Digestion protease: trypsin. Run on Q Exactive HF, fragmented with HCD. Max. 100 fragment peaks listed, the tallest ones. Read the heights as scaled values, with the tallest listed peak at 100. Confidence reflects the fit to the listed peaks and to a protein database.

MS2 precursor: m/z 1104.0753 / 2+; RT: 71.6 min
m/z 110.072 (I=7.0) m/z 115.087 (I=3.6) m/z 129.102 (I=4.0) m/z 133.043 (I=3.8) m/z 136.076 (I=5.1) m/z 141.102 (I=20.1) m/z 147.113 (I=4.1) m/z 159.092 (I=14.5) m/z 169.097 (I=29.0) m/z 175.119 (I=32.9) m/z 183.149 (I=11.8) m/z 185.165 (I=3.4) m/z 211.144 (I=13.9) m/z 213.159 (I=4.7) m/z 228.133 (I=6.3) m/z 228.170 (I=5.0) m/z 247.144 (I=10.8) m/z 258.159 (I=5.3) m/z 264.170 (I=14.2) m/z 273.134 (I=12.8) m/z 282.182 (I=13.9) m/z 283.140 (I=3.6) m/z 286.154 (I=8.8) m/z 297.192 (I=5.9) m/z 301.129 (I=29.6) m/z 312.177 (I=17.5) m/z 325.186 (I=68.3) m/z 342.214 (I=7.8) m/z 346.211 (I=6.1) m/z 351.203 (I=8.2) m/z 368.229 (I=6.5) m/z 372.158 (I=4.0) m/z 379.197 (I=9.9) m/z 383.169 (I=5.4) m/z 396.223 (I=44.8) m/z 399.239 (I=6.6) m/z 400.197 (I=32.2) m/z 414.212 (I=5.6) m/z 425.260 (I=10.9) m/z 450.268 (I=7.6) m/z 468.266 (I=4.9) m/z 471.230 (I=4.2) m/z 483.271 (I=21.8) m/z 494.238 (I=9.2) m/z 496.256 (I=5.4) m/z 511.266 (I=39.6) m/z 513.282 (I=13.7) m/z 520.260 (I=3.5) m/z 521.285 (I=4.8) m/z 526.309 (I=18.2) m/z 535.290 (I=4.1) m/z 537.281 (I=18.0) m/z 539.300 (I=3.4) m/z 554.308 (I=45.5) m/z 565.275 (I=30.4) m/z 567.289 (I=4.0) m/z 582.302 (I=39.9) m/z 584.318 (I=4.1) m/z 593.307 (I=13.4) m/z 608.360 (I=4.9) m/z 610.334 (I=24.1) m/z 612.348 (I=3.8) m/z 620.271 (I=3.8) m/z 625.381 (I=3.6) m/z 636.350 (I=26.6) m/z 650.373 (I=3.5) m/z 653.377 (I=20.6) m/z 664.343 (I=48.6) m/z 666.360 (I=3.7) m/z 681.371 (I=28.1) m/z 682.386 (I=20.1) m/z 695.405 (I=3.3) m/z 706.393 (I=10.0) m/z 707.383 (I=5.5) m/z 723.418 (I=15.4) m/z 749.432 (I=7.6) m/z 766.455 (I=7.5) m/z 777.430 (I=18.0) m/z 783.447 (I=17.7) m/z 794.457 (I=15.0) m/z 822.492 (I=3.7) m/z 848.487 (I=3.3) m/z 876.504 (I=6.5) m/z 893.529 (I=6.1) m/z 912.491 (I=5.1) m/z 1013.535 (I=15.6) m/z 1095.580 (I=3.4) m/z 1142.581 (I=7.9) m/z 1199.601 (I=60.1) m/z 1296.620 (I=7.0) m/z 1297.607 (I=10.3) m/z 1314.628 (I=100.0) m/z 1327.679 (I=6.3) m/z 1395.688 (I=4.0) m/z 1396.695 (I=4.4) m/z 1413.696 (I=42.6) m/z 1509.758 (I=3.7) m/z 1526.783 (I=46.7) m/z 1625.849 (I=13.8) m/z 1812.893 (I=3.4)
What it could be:
- APLNWVLVN(deam)GETETGVTLHR | 99%
Modifications: deamidation on N9 | Molecular formula: C98H155N27O31 | Calculated mass: 2206.1382 Da | Precursor mass error: -1.0 ppm | Matched intensity: 79% | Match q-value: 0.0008 | Observed mass: 2206.136 Da
Peak assignments: {"175.119": "y1 +R", "312.177": "y2 +H", "425.260": "y3 +L", "526.309": "y4 +T", "625.381": "y5 +V", "783.447": "y7 +TG", "912.491": "y8 +E", "1013.535": "y9 +T", "1142.581": "y10 +E", "1199.601": "y11 +G", "1314.628": "y12 +N(deam)", "1413.696": "y13 +V", "1526.783": "y14 +L", "1625.849": "y15 +V", "169.097": "b2 +AP", "282.182": "b3 +L", "396.223": "b4 +N", "582.302": "b5 +W", "681.371": "b6 +V", "794.457": "b7 +L", "893.529": "b8 +V", "1296.620": "y12-H2O", "1297.607": "y12-NH3", "1395.688": "y13-H2O", "1509.758": "y14-NH3", "264.170": "b3-H2O", "379.197": "b4-NH3", "565.275": "b5-NH3", "664.343": "b6-NH3", "777.430": "b7-NH3", "876.504": "b8-NH3", "141.102": "a2", "368.229": "a4", "554.308": "a5", "653.377": "a6", "183.149": "internal PL-CO", "185.165": "internal VL-CO", "211.144": "internal PL", "213.159": "internal VL", "228.133": "internal LN", "258.159": "internal WV-CO", "273.134": "internal NW-CO", "286.154": "internal WV", "301.129": "internal NW", "325.186": "internal PLN", "399.239": "internal WVL", "400.197": "internal NWV", "414.212": "internal LNW", "511.266": "internal PLNW", "513.282": "internal LNWV", "610.334": "internal PLNWV", "723.418": "internal PLNWVL", "110.072": "immonium H", "159.092": "immonium W", "1396.695": "y13-H2O iso1"}